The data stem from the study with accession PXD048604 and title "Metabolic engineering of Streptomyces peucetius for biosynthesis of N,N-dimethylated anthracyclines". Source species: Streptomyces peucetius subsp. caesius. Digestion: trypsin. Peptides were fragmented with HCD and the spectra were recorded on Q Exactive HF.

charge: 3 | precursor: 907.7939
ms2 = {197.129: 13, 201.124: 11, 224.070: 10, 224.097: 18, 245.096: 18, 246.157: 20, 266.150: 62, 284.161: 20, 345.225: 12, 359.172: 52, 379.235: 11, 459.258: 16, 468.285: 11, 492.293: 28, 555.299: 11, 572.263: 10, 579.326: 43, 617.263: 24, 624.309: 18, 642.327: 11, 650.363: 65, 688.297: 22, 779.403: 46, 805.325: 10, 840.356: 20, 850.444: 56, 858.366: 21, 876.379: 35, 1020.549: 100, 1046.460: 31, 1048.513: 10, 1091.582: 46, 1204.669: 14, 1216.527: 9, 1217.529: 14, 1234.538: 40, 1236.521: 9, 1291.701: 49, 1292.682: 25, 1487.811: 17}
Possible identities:
1) STPM(+15.99)GSLDAPFNPVSLALGAEASFVAR, 70%
2) STPM(+15.99)GSLDAPFNPVSLAIGAEASFVAR, 25%
The sequence fits with Ile and with Leu.
Interpreted peaks, assuming the first:
197.129 → internal PV
201.124 → internal SL
245.096 → internal PM(+15.99)
246.157 → y2
266.150 → internal PVS-18
284.161 → internal PVS
345.225 → y3
359.172 → internal PFN
468.285 → internal PVSLA
492.293 → y4
579.326 → y5
617.263 → internal PM(+15.99)GSLD
642.327 → internal PFNPVS
650.363 → y6
779.403 → y7
850.444 → y8
858.366 → b9-18
876.379 → b9
1020.549 → y10
1091.582 → y11
1204.669 → y12
1216.527 → b12-18
1217.529 → b12-17
1234.538 → b12
1291.701 → y13
1487.811 → y15